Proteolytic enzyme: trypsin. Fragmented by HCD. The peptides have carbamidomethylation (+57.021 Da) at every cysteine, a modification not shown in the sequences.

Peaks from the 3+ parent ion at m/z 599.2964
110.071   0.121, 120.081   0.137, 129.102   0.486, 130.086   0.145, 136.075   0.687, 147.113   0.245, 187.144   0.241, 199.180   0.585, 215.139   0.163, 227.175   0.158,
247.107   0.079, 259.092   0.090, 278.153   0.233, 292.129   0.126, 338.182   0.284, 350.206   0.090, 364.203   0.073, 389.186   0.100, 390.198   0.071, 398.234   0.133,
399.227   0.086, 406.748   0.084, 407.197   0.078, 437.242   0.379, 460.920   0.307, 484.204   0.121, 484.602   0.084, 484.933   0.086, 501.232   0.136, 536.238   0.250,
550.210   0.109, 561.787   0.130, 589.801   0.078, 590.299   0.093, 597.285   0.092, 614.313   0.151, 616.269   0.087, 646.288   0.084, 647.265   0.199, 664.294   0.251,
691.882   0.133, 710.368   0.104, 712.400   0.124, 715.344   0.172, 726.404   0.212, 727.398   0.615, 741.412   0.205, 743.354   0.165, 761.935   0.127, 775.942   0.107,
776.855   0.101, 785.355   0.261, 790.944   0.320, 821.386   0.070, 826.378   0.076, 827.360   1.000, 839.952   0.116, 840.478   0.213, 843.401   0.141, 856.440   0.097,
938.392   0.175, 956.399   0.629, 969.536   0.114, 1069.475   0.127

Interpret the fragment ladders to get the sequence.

The precursor's neutral mass is 1794.867 Da, given m/z 599.2964 and charge 3+.

y series from the C-terminal end, starting value H2O + H+ (19.018):
y1 147.113: +128.095 = K
y2 278.153: +131.040 = M
y3 407.197: +129.044 = E
y4 536.238: +129.041 = E
y5 664.294: +128.056 = Q
y6 827.360: +163.066 = Y
y7 956.399: +129.039 = E
y8 1069.475: +113.076 = L/I
From the last y ion to the whole peptide (MH+): 726.40 = a gap, not read here

b ions: N-terminus first, starting mass one proton (1.007):
b2 227.175: +226.168 = possibly L/I + L/I
b 727.398: +500.223 = a gap, not read here
b 840.478: +113.080 = L/I
b 969.536: +129.058 = E

Combined: [gap 226.168][gap 500.223]LEYQEEMK. These steps give only the mass of each gap. L stands for leucine or isoleucine, which have the same mass.

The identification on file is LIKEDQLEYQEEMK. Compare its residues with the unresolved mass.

226.168 Da is LI, whose residues add up to 226.168.
500.223 Da is KEDQ, whose residues add up to 500.223.
Peptide mass: 1794.871 Da (calculated).

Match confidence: 0.99
Matched peaks:
129.102  y1-H2O+
130.086  y1-NH3+
136.075  Imm-Y
147.113  y1+
199.180  a2+
227.175  b2+
259.092  EE internal
278.153  y2+
292.129  YQ internal
364.203  b6++
389.186  y3-H2O+
407.197  y3+
501.232  KEDQ internal
536.238  y4+
550.210  EYQE internal
646.288  y5-H2O+
647.265  y5-NH3+
664.294  y5+
710.368  b6-NH3+
727.398  b6+
785.355  y12++
827.360  y6+
840.478  b7+
938.392  y7-H2O+
956.399  y7+
969.536  b8+
1069.475  y8+